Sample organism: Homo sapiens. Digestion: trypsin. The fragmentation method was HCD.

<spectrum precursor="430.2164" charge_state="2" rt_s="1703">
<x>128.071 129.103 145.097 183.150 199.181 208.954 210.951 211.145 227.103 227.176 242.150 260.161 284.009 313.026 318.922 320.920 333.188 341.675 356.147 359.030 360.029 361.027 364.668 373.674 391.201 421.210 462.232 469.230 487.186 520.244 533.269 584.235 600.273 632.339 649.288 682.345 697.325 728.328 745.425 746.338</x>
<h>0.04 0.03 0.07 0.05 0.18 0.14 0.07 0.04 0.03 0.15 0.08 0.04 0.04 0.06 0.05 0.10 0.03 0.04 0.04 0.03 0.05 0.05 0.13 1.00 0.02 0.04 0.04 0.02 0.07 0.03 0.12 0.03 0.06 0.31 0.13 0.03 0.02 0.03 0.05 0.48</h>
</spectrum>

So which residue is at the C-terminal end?
It is lysine (K).

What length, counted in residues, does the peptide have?
Length: 7 residues.

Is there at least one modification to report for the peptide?
Yes, namely oxidation on M5.

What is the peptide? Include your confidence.
1. IPEEM[Oxidation]PK (85%)
2. IPEEMP[Oxidation]K (10%)
Same sequence; the site is what is uncertain.

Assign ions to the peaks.
391.201 y3
520.244 y4
649.288 y5
746.338 y6
373.674 y6(2+)
211.145 b2
469.230 b4
129.103 y1-18
682.345 y6-64
728.328 y6-18
341.675 y6-64(2+)
364.668 y6-18(2+)
183.150 a2
421.210 parent-18(2+)
227.103 internal PE
356.147 internal PEE

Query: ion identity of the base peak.
You are looking at y6(2+) at m/z 373.674, which corresponds to the last 6 residues (PEEMPK), charge 2+.

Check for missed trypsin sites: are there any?
No, none.